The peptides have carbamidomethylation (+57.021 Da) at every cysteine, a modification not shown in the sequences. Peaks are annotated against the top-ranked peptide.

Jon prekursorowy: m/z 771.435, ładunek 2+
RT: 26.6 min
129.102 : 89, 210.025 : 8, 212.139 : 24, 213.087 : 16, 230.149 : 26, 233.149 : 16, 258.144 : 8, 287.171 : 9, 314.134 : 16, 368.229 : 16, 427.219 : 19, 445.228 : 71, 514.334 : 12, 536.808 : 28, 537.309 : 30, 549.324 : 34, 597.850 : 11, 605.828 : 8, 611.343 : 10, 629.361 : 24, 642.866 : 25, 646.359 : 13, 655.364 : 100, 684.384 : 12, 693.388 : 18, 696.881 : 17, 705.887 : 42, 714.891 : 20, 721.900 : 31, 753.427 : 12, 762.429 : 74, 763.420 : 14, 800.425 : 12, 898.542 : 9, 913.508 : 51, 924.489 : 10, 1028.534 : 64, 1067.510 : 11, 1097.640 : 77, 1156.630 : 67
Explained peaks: 233.149 = y2 | 445.228 = y4 | 800.425 = y7 | 913.508 = y8 | 1028.534 = y9 | 1156.630 = y10 | 642.866 = y11²⁺ | 693.388 = y12²⁺ | 721.900 = y13²⁺ | 258.144 = b3 | 514.334 = b5 | 629.361 = b6 | 898.542 = b8 | 1097.640 = b10 | 549.324 = b10²⁺ | 597.850 = b11²⁺ | 655.364 = b12²⁺ | 705.887 = b13²⁺ | 427.219 = y4-H2O | 684.384 = y12-H2O²⁺ | 368.229 = b4-H2O | 646.359 = b12-H2O²⁺ | 696.881 = b13-H2O²⁺ | 129.102 = a2 | 230.149 = a3 | 762.429 = precursor-H2O²⁺ | 213.087 = internal-PD | 287.171 = internal-GTK | 314.134 = internal-PDT
Candidate: VGTKKDLRAQPDTL
Certainty: firm, 99%
Matched intensity: 85%
Bonds covered: 12 of 13
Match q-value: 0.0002

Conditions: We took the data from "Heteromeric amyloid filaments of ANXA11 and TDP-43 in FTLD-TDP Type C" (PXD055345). The material is from Homo sapiens. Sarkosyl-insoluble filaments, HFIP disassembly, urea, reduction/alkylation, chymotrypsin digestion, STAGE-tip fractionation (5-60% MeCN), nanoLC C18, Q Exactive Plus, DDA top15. Sample conditions: material: prefrontal cortex, sarkosyl-insoluble filament extract; clinical group: FTLD-TDP type C; extract: sarkosyl-insoluble, chymotrypsin digest; fraction: 2. Protease: chymotrypsin. Setup: Q Exactive Plus, HCD.